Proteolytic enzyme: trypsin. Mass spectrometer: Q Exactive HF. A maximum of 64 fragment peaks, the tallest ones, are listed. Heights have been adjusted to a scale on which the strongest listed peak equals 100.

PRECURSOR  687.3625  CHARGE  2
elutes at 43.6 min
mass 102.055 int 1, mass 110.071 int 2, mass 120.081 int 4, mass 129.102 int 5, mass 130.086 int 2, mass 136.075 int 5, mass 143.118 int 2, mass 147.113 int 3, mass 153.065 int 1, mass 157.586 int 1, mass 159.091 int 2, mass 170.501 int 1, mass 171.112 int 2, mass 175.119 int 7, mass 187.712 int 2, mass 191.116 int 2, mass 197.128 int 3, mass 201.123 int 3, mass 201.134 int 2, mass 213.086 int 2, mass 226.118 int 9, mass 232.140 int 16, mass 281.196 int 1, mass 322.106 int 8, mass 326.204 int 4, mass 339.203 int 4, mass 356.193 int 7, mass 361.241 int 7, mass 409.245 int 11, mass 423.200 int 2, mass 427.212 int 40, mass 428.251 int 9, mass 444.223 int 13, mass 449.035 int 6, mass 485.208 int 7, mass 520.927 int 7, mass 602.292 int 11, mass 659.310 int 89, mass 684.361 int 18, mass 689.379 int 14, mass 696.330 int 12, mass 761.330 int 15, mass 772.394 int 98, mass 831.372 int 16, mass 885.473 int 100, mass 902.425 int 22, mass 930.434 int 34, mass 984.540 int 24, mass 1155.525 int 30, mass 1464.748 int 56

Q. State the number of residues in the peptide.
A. 14 amino acid residues.

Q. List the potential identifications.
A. {"GGQFVLLGSAPDGR": "99%"}

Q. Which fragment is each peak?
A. 120.081: Imm-F, 143.118: internal LG-CO, 171.112: internal LG, 175.119: y1, 213.086: internal PD, 232.140: y2, 444.223: y4, 602.292: y6, 659.310: y7, 772.394: y8, 885.473: y9, 984.540: y10

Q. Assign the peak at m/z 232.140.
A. Ion: y2. m/z: 232.140. Corresponds to the last 2 residues (GR), charge 1+.

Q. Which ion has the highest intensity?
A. The identity of the m/z 885.473 peak is y9: the last 9 residues (LLGSAPDGR), charge 1+.

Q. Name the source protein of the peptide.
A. starch synthase (CHLRE_13g579598v5, A0A2K3D094), residues 248 to 261.